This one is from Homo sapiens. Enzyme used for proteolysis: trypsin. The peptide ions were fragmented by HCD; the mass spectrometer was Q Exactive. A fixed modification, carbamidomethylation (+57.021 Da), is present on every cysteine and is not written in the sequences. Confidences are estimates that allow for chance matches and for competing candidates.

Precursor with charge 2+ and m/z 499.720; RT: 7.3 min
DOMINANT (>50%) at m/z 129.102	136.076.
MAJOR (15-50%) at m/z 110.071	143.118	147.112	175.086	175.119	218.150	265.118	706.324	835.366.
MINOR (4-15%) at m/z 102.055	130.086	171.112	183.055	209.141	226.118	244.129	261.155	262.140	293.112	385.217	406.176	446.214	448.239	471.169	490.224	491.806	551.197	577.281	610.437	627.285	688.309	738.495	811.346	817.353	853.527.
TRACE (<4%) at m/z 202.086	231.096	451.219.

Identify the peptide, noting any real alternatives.
YEEETEAK
Chance of being right: 0.99

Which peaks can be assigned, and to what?
147.112 = y1 | 218.150 = y2 | 448.239 = y4 | 577.281 = y5 | 706.324 = y6 | 835.366 = y7 | 293.112 = b2 | 551.197 = b4 | 129.102 = y1-H2O | 130.086 = y1-NH3 | 688.309 = y6-H2O | 817.353 = y7-H2O | 265.118 = a2 | 231.096 = int ET | 102.055 = imm. E | 136.076 = imm. Y

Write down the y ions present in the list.
y1, y2, y4, y5, y6 and y7.